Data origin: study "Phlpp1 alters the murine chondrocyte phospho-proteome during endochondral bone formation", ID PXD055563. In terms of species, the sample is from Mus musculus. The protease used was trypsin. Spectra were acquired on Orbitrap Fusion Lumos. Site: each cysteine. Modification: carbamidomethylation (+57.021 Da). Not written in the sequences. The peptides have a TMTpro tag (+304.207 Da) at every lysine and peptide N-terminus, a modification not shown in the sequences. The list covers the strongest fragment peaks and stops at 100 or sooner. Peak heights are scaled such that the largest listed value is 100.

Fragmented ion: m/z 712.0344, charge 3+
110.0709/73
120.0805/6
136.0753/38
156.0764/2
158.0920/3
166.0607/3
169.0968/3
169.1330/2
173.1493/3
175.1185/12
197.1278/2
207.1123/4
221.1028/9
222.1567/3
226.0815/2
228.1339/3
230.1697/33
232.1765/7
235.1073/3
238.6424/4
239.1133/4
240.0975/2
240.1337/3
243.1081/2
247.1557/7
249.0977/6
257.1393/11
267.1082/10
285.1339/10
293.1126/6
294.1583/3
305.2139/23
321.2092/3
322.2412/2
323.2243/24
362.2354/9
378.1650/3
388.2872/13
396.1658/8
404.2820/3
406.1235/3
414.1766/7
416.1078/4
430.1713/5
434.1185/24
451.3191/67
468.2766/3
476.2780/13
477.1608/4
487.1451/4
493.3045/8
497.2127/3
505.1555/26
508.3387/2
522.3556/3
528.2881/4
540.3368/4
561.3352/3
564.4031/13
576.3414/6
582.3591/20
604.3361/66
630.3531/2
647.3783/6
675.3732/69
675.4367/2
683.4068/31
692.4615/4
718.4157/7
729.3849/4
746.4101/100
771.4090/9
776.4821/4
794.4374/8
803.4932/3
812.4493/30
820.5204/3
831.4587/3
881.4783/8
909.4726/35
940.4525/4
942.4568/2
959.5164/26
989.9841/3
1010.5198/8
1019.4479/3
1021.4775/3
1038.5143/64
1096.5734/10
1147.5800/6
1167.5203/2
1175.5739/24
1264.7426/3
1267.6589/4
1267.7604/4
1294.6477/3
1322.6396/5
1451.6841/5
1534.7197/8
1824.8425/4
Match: GNQAAYEHFETMK (0.99)
Modifications: only the fixed ones
Calculated monoisotopic mass: 2133.0810 Da
Precursor error: +0.2 ppm
Matched intensity: 73%
Backbone bonds with an ion: 12 of 12
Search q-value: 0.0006
Protein match: Vinculin (Vcl, Q64727)
Observed mass: 2133.081 Da
Peptide ends: one end was not made by the enzyme
Residues the ladder does not order: none
Peaks accounted for:
110.0709	imm H
120.0805	imm F
136.0753	imm Y
207.1123	int. AY-CO
235.1073	int. AY
239.1133	int. EH-CO
243.1081	int. NQ
249.0977	int. EH-H2O
257.1393	int. HF-CO
267.1082	int. EH
285.1339	int. HF
293.1126	int. YE
305.2139	intact tag
362.2354	b1+
378.1650	int. FET
396.1658	int. EHF-H2O
414.1766	int. EHF
430.1713	int. YEH
451.3191	y1+
476.2780	b2+
576.3414	a3+
582.3591	y2+
604.3361	b3+
647.3783	a4+
675.3732	b4+
683.4068	y3+
718.4157	a5+
729.3849	b5-NH3+
746.4101	b5+
794.4374	y4-H2O+
812.4493	y4+
881.4783	a6+
909.4726	b6+
959.5164	y5+
1010.5198	a7+
1038.5143	b7+
1096.5734	y6+
1147.5800	a8+
1175.5739	b8+
1294.6477	a9+
1322.6396	b9+
1451.6841	b10+
1534.7197	b11-H2O+